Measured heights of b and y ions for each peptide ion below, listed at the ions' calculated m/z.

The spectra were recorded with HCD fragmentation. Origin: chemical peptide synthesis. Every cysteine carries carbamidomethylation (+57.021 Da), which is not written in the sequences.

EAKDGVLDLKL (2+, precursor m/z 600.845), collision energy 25
373.28(100) y_3
828.41(85) b_8
260.20(69) y_2
535.30(69) b_10^2
941.49(69) b_9
500.81(46) y_9^2
536.32(46) y_10^2
872.51(31) y_8
132.10(23) y_1
757.48(23) y_7
488.31(15) y_4
1000.60(15) y_9
201.09(8) b_2
444.21(8) b_4
713.38(8) b_7
1069.59(8) b_10

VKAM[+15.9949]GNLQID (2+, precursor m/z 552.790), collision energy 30
858.45(100) b_8
247.13(57) y_2
429.73(32) b_8^2
730.39(27) b_7
365.70(21) b_7^2
617.31(19) b_6
134.04(16) y_1
228.17(7) b_2
309.16(7) b_6^2
446.24(6) b_4
486.27(6) b_9^2
375.19(4) y_3
299.21(3) b_3
971.53(3) b_9

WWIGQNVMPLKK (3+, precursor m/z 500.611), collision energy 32
485.34(100) y_4
616.39(57) y_5
373.17(28) b_2
275.21(27) y_2
147.11(21) y_1
1014.58(20) y_9
564.33(17) y_10^2
829.50(17) y_7
507.79(15) y_9^2
785.37(13) b_6
715.45(12) y_6
486.25(9) b_3
243.18(7) y_4^2
388.29(7) y_3
543.27(7) b_4
671.33(7) b_5
657.37(5) y_11^2
677.36(5) b_11^2
884.44(4) b_7
308.70(3) y_5^2
479.28(2) y_8^2
1127.66(2) y_10
957.55(1) y_8

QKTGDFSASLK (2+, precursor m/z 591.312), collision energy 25
925.46(100) y_9
824.41(28) y_8
652.37(24) y_6
147.11(14) y_1
527.28(14) y_10^2
505.30(10) y_5
257.16(7) b_2
347.23(7) y_3
358.21(7) b_3
767.39(7) y_7
260.20(3) y_2
418.27(3) y_4

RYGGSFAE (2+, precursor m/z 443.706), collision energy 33
148.06(100) y_1
668.32(95) b_6
521.25(54) b_5
739.35(38) b_7
219.10(34) y_2
434.21(4) b_4
377.19(1) b_3

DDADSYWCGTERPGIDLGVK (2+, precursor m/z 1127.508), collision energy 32
416.29(100) y_4
1401.72(65) y_13
919.45(51) y_16^2
1241.68(51) y_12
147.11(45) y_1
1587.79(41) y_14
798.47(39) y_8
303.20(38) y_3
504.16(32) b_5
794.40(32) y_14^2
231.06(30) b_2
1838.73(28) b_16
1012.48(27) y_18^2
417.13(26) b_4
302.10(24) b_3
667.22(23) b_6
954.57(21) y_9
531.31(18) y_5
246.18(17) y_2
1456.54(17) b_12
875.93(16) y_15^2
853.30(15) b_7
701.36(12) y_13^2
976.96(12) y_17^2
1083.62(11) y_10
1069.99(9) y_19^2
1184.66(9) y_11
1750.86(7) y_15
1013.33(6) b_8
1723.70(5) b_15
1837.89(4) y_16
644.40(3) y_6
621.35(2) y_12^2
1610.62(2) b_14
1951.81(2) b_17
1004.92(1) b_18^2

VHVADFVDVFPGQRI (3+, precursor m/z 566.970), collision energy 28
570.34(100) y_5
883.43(43) b_8
285.67(41) y_5^2
982.50(26) b_9
717.40(20) y_6
669.34(17) b_6
442.22(12) b_8^2
359.21(11) y_6^2
473.28(8) y_4
768.40(7) b_7
931.50(7) y_8
1129.57(5) b_10
384.71(4) b_7^2
522.27(4) b_5
336.20(3) b_3
491.75(3) b_9^2
237.13(2) b_2
816.47(2) y_7
407.24(1) b_4

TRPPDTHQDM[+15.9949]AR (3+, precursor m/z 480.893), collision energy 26
437.70(100) y_7^2
567.29(84) b_5
636.28(26) y_5
592.26(19) y_10^2
387.17(13) y_6^2
508.22(13) y_4
403.20(10) b_7^2
467.23(10) b_8^2
668.34(10) b_6
258.16(6) b_2
524.74(6) b_9^2

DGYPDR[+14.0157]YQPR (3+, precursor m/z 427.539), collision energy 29
473.25(100) y_7^2
367.21(11) y_5^2
554.78(9) y_8^2
583.29(6) y_9^2
424.72(5) y_6^2
173.06(2) b_2
272.17(2) y_2
563.29(2) y_4
175.12(1) y_1

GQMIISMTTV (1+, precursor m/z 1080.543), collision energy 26
430.21(100) b_4
317.13(62) b_3
543.30(50) b_5
761.37(28) b_7
862.42(22) b_8
651.34(21) y_6
186.09(15) b_2
320.18(8) y_3
963.46(8) b_9